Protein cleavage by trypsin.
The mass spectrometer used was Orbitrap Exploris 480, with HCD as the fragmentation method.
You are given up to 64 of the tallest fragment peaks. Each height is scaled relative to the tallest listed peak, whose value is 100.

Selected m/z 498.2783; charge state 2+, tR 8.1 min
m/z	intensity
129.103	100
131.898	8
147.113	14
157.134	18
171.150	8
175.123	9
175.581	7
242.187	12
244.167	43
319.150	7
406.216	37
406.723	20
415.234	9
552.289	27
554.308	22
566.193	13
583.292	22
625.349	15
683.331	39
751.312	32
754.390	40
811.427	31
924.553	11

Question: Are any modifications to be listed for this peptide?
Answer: No.

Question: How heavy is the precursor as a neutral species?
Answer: 994.542 Da. Working: subtract the proton mass 1.00728 from the m/z, then multiply by 2.

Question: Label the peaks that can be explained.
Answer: 147.113 -> y1; 244.167 -> y2; 415.234 -> y5; 552.289 -> y6; 683.331 -> y7; 811.427 -> y8; 406.216 -> y8 2+; 129.103 -> y1-H2O; 157.134 -> a2; 242.187 -> internal LK

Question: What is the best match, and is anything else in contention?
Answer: ALKMHGGGPK (prob. 99%)

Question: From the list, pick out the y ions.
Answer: y1, y2, y5, y6, y7 and y8.

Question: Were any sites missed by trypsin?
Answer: The peptide has 1, after K3.

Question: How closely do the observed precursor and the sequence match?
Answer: m/z (calc) = 498.2764; error = +3.8 ppm.

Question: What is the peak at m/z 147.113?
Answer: The ion observed at m/z 147.113 is y1. It represents the last residue (K), charge 1+.